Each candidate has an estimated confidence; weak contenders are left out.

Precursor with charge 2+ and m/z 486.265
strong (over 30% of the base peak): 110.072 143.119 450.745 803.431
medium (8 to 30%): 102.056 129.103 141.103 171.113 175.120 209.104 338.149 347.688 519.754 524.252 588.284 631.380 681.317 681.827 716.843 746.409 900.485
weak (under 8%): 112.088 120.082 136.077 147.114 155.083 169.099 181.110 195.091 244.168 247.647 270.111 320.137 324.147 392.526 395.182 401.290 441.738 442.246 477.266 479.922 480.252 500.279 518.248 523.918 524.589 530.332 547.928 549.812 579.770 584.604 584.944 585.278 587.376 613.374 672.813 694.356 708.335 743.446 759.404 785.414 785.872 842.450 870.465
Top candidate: APGDTELLR, probability 99%
PTMs: none; Monoisotopic mass: 970.5084 Da; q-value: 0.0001; Source protein: Carbamoyl phosphate synthase large chain (carB, A0A8S0XCU6); Residues: 474-482; Taxon: Acididesulfobacillus acetoxydans; Precursor neutral mass: 970.515 Da; Order not fixed by the main ion series: none
Fragment annotation: [(175.120, "y1 +R"), (401.290, "y3 +LL"), (530.332, "y4 +E"), (631.380, "y5 +T"), (746.409, "y6 +D"), (803.431, "y7 +G"), (900.485, "y8 +P"), (450.745, "y8 2+"), (169.099, "b2 +AP"), (613.374, "y5-H2O"), (785.414, "y7-H2O"), (441.738, "y8-H2O 2+"), (141.103, "a2"), (155.083, "internal-PG"), (270.111, "internal-PGD"), (102.056, "immonium E"), (112.088, "immonium R-NH3")]

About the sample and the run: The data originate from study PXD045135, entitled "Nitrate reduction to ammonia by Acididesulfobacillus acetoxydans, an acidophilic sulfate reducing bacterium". Taxonomy: Acididesulfobacillus acetoxydans. The sample: strain: DSM 29876; material: cells; medium: anoxic basal medium with glycerol and yeast extract; time: mid-exponential phase; treatment: sulfate as electron acceptor (20 mM sulfate). Digest: trypsin. Instrument = Orbitrap Exploris 480; fragmentation = HCD.